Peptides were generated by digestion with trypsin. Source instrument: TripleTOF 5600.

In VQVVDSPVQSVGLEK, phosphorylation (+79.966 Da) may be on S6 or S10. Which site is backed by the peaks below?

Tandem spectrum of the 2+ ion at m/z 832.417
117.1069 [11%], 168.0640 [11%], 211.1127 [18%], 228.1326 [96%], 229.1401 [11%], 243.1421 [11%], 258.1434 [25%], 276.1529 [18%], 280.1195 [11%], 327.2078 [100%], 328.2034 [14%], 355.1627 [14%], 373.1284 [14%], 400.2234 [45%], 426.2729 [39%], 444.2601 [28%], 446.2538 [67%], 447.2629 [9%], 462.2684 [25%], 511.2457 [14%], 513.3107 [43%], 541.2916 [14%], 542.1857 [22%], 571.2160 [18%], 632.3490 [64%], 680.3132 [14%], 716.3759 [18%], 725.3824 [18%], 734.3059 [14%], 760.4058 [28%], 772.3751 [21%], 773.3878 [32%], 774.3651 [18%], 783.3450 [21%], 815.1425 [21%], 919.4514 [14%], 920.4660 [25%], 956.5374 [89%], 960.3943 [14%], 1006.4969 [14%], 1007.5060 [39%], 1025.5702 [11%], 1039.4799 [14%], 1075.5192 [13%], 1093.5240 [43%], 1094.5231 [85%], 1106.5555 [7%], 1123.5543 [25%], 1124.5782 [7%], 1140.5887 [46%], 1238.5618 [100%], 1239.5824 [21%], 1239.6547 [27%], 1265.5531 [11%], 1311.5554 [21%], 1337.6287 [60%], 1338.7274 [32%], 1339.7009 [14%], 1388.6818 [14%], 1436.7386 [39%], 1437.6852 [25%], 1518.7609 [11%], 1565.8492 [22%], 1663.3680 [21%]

The site turns out to be S6: VQVVDS[Phospho]PVQSVGLEK. For y6 at 632.3490, y7 at 760.4058 and y9 at 956.5374, S6 gives a match and placement on S10 gives none.

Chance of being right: 0.99
Assigned peaks: 276.1529 is y2; 446.2538 is y4; 632.3490 is y6; 760.4058 is y7; 956.5374 is y9; 1123.5543 is y10; 1238.5618 is y11; 1337.6287 is y12; 228.1326 is b2; 327.2078 is b3; 426.2729 is b4; 541.2916 is b5; 1388.6818 is b13; 258.1434 is y2-H2O; 1025.5702 is y10-H3PO4; 1140.5887 is y11-H3PO4; 1239.6547 is y12-H3PO4; 1338.7274 is y13-H3PO4; 774.3651 is y14-NH3^2